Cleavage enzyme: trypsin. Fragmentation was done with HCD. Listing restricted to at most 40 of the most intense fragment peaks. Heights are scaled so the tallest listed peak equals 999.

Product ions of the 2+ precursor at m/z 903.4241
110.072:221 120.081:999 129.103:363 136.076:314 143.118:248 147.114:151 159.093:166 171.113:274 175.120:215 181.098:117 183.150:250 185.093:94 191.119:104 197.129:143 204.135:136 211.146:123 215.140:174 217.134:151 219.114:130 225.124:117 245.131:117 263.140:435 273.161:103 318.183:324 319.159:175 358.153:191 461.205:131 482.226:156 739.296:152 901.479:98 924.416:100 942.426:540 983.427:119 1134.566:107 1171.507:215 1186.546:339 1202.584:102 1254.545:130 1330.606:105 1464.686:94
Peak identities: 120.08 [Imm-F] | 129.10 [y1-H2O] | 136.08 [Imm-Y] | 143.12 [a2] | 147.11 [y1] | 171.11 [b2] | 185.09 [int. SP] | 191.12 [int. FA-CO] | 204.14 [y2] | 217.13 [int. PF-CO] | 219.11 [int. FA] | 245.13 [int. PF] | 318.18 [b3] | 319.16 [y3] | 461.21 [int. PSFE] | 482.23 [y4] | 739.30 [int. PSFEYD] | 924.42 [y8-H2O] | 942.43 [y8] | 1186.55 [y10] | 1330.61 [y12]
Possible identities: {"AVFASGSPFPSFEYDGK": "99%"}
Mods: none; Molecular formula: C85H116N18O26; Monoisotopic mass: 1804.8308 Da; Precursor error: +1.6 ppm; Matched intensity: 62%; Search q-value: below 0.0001; Measured neutral mass: 1804.834 Da; Stretches of unproven order: A1-V2, A4-S5, G6-S7, P8-F9, P10-E13